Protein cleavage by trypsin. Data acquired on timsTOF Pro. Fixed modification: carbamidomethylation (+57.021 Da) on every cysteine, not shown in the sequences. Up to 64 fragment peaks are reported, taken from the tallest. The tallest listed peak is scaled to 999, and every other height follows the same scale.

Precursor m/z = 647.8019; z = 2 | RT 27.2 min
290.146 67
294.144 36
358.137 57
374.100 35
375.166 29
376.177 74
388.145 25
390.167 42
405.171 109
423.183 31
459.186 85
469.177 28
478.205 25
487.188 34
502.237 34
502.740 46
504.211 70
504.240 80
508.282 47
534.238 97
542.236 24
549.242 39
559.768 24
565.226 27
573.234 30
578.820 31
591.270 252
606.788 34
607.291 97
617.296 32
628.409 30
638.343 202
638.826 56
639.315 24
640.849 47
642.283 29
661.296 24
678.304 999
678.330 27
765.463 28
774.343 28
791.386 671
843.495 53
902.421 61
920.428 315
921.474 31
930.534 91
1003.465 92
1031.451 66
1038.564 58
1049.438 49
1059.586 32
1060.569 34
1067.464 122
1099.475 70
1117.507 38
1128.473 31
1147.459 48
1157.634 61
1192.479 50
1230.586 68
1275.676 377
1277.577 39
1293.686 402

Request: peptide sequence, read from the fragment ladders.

Precursor (2+) at m/z 647.8019: neutral mass 1293.589 Da.

For the y series, read from the C-terminus and start from water plus a proton (19.018):
y2 290.146: +271.128 = maybe D + R; order not shown
y3 405.171: +115.025 = D
y4 504.240: +99.069 = V
y5 591.270: +87.030 = S
y6 678.304: +87.034 = S
y7 791.386: +113.082 = L/I
y8 920.428: +129.042 = E
y9 1067.464: +147.036 = M(+15.99)
The whole peptide (MH+) lies 227.13 above the last y ion, matching maybe A + R, or L/I + N, or Q + V; order not shown

Series: b; read from: N-terminus; start: a proton (1.007):
b? 375.166: +374.159 = unidentified residues
b? 504.211: +129.045 = E
b? 617.296: +113.085 = L/I

These singly charged ions give only part of the sequence: {227.13}M(+15.99)ELSSVD{271.128}. Each L may be isoleucine.

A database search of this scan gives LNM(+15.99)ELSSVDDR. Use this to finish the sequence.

LN accounts for the 227.13 gap (calc. 227.127).
DR accounts for the 271.128 gap (calc. 271.128).
Peptide mass: 1293.587 Da (calculated).

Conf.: high
Identified fragments: 290.146 = y2 +DR; 405.171 = y3 +D; 504.240 = y4 +V; 591.270 = y5 +S; 678.304 = y6 +S; 791.386 = y7 +L; 920.428 = y8 +E; 1067.464 = y9 +M(+15.99); 534.238 = y9²⁺; 375.166 = b3 +LNM(+15.99); 504.211 = b4 +E; 617.296 = b5 +L; 388.145 = y3-NH3; 902.421 = y8-H2O; 1003.465 = y9-CH4SO; 502.237 = y9-CH4SO²⁺; 1117.507 = y10-CH4SO; 358.137 = b3-NH3; 487.188 = b4-NH3; 390.167 = internal M(+15.99)EL